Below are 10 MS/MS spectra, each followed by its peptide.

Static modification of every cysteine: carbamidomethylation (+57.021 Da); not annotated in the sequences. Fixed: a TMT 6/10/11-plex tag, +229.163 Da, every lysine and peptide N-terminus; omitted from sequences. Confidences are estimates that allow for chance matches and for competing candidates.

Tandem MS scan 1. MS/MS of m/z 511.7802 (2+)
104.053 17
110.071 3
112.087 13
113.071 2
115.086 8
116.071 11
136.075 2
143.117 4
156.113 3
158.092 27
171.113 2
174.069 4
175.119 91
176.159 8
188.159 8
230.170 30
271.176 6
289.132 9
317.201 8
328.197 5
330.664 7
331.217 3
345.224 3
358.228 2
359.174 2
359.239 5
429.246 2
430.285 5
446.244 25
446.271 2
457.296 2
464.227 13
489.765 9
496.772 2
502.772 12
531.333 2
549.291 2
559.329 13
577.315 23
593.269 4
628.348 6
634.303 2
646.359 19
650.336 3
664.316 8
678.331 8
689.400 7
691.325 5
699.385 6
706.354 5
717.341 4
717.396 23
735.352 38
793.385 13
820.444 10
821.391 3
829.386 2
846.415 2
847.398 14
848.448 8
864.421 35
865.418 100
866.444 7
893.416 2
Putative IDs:
* SIESAMR, 99%
Theoretical neutral mass: 1021.5429 Da
Protein's organism: Nematostella vectensis
Fragment annotation:
175.12,y1
230.17,tag ion
158.09,y1-NH3
717.40,b5
646.36,b4
104.05,imm(M)
559.33,b3
464.23,y4
112.09,imm(R-NH3)
502.77,precursor-H2O++
289.13,y2-NH3
317.20,b1
689.40,a5
628.35,b4-H2O
699.39,b5-H2O
430.29,b2
706.35,y6
593.27,y5
531.33,a3

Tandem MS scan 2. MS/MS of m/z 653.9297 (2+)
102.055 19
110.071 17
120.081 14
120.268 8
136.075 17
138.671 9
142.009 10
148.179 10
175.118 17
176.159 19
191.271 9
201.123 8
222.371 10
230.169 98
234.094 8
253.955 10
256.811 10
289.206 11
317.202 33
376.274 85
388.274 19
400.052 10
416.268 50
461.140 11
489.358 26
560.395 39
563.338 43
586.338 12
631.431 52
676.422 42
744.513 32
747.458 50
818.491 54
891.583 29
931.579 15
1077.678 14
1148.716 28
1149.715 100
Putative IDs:
* SVFLAAIK, 99%
Theoretical neutral mass: 1305.8426 Da
Protein's organism: Nematostella vectensis
Fragment annotation:
230.17,tag ion
376.27,y1
818.49,b6
631.43,y4
416.27,b2
747.46,b5
563.34,b3
676.42,b4
560.40,y3
317.20,b1
744.51,y5
891.58,y6
489.36,y2
388.27,a2
931.58,b7
120.08,imm(F)
289.21,a1

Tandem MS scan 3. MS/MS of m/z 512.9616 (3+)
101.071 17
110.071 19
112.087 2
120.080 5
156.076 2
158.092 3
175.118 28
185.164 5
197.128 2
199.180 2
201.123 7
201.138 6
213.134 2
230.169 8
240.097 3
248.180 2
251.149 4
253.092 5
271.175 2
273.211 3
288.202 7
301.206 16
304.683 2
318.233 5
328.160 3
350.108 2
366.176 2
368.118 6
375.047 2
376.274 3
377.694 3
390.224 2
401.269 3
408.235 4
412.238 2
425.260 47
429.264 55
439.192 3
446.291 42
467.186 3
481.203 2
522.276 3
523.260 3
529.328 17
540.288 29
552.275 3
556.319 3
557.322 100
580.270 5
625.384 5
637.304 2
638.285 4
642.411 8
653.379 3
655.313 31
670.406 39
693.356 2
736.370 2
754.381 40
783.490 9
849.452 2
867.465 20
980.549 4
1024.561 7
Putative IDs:
* AQQLLVDDHLR, 99%
Theoretical neutral mass: 1535.8623 Da
Protein's organism: Nematostella vectensis
Fragment annotation:
557.32,b3
429.26,b2
425.26,y3
754.38,y6
670.41,b4
655.31,y5
540.29,y4
175.12,y1
867.47,y7
110.07,imm(H)
529.33,a3
101.07,imm(Q)
301.21,b1
783.49,b5
642.41,a4
230.17,tag ion
288.20,y2
368.12,int. DDH
253.09,int. DH
251.15,int. HL
408.24,y3-NH3
638.29,y5-NH3
980.55,y8
523.26,y4-NH3
377.69,y6++
401.27,a2
653.38,b4-NH3
467.19,int. VDDH
328.16,y5++
273.21,a1
522.28,y4-H2O
158.09,y1-NH3
213.13,y3++
736.37,y6-H2O
366.18,int. DHL
412.24,b2-NH3
112.09,imm(R-NH3)
481.20,int. DDHL
271.18,y2-NH3
637.30,y5-H2O
849.45,y7-H2O

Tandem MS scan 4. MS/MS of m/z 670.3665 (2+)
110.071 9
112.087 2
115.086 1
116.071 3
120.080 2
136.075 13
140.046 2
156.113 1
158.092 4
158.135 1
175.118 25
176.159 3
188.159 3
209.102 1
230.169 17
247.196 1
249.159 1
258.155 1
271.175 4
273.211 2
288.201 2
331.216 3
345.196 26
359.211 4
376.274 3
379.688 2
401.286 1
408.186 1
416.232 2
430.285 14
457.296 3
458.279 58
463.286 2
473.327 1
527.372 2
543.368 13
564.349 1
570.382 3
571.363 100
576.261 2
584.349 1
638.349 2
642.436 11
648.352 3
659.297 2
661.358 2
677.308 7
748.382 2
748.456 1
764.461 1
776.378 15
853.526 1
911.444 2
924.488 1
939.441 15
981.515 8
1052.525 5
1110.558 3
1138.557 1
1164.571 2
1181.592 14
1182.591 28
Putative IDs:
* EGCTVYILR, 99%
Theoretical neutral mass: 1338.7169 Da
Protein's organism: Nematostella vectensis
Fragment annotation:
175.12,y1
230.17,tag ion
939.44,b6
776.38,b5
136.08,imm(Y)
981.52,y8
677.31,b4
1052.53,b7
271.18,y2-NH3
158.09,y1-NH3
359.21,b1
331.22,a1
112.09,imm(R-NH3)
288.20,y2
748.38,a5
661.36,precursor-H2O++
576.26,b3
911.44,a6
416.23,b2
659.30,b4-H2O
764.46,y6
564.35,y4
924.49,y7
401.29,y3

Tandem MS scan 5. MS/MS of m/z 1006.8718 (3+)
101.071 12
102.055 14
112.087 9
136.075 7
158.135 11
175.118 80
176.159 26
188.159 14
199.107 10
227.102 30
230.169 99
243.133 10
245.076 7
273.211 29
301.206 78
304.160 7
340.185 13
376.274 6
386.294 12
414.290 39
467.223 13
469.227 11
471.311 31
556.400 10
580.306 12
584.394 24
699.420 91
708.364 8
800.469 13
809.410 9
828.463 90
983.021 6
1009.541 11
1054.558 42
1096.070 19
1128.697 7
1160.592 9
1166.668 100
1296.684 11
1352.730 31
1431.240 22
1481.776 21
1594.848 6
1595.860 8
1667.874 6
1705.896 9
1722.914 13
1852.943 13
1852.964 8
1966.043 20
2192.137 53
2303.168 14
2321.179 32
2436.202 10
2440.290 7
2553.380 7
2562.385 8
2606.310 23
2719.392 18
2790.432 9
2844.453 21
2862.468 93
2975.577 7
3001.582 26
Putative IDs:
* ALGLDEPELEQLEADKTQLYER, 99%
Theoretical neutral mass: 3017.5963 Da
Fragment annotation:
1166.67,y7
230.17,tag ion
699.42,b5
828.46,b6
175.12,y1
301.21,b1
1054.56,b8
414.29,b2
1352.73,y9
471.31,b3
227.10,int. EP
273.21,a1
584.39,b4
1481.78,y10
1096.07,y16++
2303.17,y17-NH3
102.06,imm(E)
467.22,y3
1722.91,y12
340.19,int. PEL
800.47,a6
1852.94,b15
386.29,a2
580.31,y4
101.07,imm(Q)
1296.68,b10
469.23,int. EPEL
199.11,int. EP-CO
556.40,a4
243.13,int. EL
809.41,y6
1160.59,y17++
112.09,imm(R-NH3)
1705.90,y12-NH3
1595.86,y11 M+1
708.36,y5
304.16,y2
136.08,imm(Y)
245.08,int. DE
983.02,y14++
1594.85,y11

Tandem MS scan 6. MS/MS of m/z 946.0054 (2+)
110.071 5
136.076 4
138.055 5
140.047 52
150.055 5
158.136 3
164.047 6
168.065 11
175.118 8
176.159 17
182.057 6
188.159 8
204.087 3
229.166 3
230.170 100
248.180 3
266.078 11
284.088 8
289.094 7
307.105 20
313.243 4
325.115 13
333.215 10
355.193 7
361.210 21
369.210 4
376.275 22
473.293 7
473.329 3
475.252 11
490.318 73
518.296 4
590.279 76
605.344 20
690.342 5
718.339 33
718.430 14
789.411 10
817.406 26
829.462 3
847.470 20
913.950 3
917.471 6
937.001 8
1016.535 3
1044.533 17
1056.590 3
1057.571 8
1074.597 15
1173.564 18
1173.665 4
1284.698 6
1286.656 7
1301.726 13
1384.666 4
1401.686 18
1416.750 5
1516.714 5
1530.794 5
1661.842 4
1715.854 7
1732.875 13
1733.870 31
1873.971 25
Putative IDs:
* MNDQVQVEIDNK, 99%
Theoretical neutral mass: 1889.9923 Da
Protein's organism: Nematostella vectensis
Fragment annotation:
230.17,tag ion
590.28,b3
490.32,y2
718.34,b4
817.41,b5
376.28,y1
361.21,b1
605.34,y3
847.47,y5
1173.56,b8
1401.69,b10
1044.53,b7
1074.60,y7
718.43,y4
1301.73,y9
475.25,b2
789.41,a5
333.22,a1
937.00,precursor-H2O++
1057.57,y7-NH3
473.29,y2-NH3
1286.66,b9
1284.70,y9-NH3
1416.75,y10
1530.79,y11
690.34,a4
1173.67,y8
1384.67,b10-NH3
1056.59,y7-H2O
829.46,y5-H2O
1016.54,a7

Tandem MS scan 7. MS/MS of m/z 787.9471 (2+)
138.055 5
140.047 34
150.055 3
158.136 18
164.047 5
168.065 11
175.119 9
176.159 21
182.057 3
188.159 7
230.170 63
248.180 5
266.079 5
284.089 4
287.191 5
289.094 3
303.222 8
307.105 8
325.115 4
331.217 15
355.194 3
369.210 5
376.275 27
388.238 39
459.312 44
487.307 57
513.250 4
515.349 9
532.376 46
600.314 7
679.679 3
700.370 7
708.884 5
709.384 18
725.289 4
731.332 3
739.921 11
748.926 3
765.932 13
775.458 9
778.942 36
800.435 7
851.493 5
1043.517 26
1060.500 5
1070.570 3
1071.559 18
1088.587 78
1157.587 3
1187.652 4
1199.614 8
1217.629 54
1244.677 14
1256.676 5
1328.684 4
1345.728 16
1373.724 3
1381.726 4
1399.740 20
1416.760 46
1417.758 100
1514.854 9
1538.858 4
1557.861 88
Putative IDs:
* TGVPSEQDRK, 99%
Theoretical neutral mass: 1573.8830 Da
Protein's organism: Nematostella vectensis
Fragment annotation:
1088.59,y7
230.17,tag ion
487.31,b3
532.38,y2
459.31,a3
388.24,b2
778.94,precursor-H2O++
376.28,y1
1043.52,b8
1071.56,y7-NH3
331.22,b1
1244.68,y9
515.35,y2-NH3
775.46,y4
1199.61,b9
303.22,a1
800.44,b6
600.31,b9++
1187.65,y8
1070.57,y7-H2O

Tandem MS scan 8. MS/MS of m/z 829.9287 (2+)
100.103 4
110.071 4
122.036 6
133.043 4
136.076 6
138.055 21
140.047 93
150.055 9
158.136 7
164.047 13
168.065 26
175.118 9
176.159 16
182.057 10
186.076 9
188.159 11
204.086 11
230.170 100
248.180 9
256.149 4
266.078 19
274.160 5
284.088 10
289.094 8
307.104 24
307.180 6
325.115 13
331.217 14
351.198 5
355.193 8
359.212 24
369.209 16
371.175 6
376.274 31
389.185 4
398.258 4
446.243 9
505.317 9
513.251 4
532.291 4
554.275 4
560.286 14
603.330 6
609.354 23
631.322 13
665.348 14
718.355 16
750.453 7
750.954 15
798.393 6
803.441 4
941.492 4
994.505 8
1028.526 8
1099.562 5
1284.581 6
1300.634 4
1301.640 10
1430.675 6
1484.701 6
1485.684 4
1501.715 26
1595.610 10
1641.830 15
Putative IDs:
* ESNASLYCEK, 99%
Theoretical neutral mass: 1657.8387 Da
Protein's organism: Nematostella vectensis
Fragment annotation:
230.17,tag ion
376.27,y1
359.21,b1
718.36,b5
665.35,y3
560.29,b3
331.22,a1
631.32,b4
505.32,y2
446.24,b2
1028.53,y6
994.51,b7
603.33,a4
136.08,imm(Y)
1099.56,y7
1300.63,y9
532.29,a3
941.49,y5
133.04,imm(C(cam))

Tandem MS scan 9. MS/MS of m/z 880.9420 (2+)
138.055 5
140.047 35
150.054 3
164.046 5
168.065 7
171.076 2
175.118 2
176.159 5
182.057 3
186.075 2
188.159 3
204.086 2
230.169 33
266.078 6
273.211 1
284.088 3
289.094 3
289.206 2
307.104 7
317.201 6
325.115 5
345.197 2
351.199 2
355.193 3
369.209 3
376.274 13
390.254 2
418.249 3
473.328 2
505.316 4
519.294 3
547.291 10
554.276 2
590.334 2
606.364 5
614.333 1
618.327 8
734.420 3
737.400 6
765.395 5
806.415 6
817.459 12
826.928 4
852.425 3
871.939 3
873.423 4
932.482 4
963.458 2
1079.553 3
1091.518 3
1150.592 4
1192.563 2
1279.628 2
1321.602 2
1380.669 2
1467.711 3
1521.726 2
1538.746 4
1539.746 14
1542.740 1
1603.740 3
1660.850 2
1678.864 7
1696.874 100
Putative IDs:
* STEAFDM(+15.99)QTEK, 99%
Theoretical neutral mass: 1759.8704 Da
Protein's organism: Nematostella vectensis
Fragment annotation:
230.17,tag ion
376.27,y1
817.46,y5-CH4SO
547.29,b3
618.33,b4
317.20,b1
737.40,a5
606.36,y3
765.40,b5
505.32,y2
1150.59,y8-CH4SO
932.48,y6-CH4SO
519.29,a3
1079.55,y7-CH4SO
1091.52,b8-CH4SO
871.94,precursor-H2O++
418.25,b2
734.42,y4
289.21,a1
1321.60,b10-CH4SO
963.46,b7-CH4SO
390.25,a2
1192.56,b9-CH4SO
590.33,a4
1279.63,y9-CH4SO

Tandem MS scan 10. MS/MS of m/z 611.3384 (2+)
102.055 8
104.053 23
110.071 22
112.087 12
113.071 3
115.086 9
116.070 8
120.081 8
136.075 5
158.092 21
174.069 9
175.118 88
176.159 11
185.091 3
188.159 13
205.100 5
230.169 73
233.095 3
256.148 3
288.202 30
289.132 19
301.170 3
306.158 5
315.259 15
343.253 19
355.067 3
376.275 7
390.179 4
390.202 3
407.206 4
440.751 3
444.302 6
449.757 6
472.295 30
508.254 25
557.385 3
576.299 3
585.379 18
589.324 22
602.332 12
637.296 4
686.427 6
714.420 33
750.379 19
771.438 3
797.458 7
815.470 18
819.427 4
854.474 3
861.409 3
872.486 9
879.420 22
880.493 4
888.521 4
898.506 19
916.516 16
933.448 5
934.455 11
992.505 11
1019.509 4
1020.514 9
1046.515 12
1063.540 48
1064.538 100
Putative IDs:
* LELETTMR, 99%
Theoretical neutral mass: 1220.6638 Da
Protein's organism: Nematostella vectensis
Fragment annotation:
175.12,y1
230.17,tag ion
714.42,b4
472.30,b2
508.25,y4
104.05,imm(M)
879.42,y7
158.09,y1-NH3
289.13,y2-NH3
750.38,y6
343.25,b1
898.51,b6-H2O
585.38,b3
815.47,b5
916.52,b6
315.26,a1
112.09,imm(R-NH3)
602.33,precursor-H2O++
102.06,imm(E)
797.46,b5-H2O
686.43,a4
444.30,a2
205.10,int. TM-CO
306.16,y2
637.30,y5
407.21,y3
390.18,y3-NH3
888.52,a6
233.10,int. TM
861.41,y7-H2O
557.39,a3

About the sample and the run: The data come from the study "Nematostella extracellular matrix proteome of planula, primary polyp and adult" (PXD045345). Organism of origin: Nematostella vectensis. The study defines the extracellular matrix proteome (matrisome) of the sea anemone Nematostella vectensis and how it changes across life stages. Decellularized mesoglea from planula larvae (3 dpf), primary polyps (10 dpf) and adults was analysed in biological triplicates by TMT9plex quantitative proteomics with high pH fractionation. Proteolysis: trypsin. The peptides were measured on Q Exactive.